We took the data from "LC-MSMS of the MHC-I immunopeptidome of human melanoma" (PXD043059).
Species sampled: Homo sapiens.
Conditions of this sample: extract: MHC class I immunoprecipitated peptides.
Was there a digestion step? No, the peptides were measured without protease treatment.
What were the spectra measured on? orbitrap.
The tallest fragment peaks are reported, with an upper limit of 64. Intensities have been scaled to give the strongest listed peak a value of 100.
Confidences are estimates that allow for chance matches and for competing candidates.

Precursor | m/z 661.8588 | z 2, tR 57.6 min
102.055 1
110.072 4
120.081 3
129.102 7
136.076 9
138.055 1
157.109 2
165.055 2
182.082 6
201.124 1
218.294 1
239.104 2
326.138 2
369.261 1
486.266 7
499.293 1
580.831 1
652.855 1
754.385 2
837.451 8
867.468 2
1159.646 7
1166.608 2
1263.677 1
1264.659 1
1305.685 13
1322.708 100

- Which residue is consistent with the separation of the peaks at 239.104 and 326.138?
  Between the peaks lies a gap of 87.034, matching serine (S), for which the residue mass is 87.032.

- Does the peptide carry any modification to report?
  No.

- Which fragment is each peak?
  y1 182.082 | y2 239.104 | y3 326.138 | y7 837.451 | y10 1166.608 | b4 486.266 | b8²⁺ 499.293 | b6-NH3 754.385 | b7-NH3 867.468 | p-H2O²⁺ 652.855 | p 1322.708 | imm. E 102.055 | imm. Y 136.076

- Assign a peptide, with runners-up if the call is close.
  #1 RTLDRELISGY, 99%

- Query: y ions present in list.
  y1, y2, y3, y7 and y10.

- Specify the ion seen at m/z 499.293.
  Assignment for m/z 499.293: b8²⁺, i.e. the first 8 residues (RTLDRELI), charge 2+.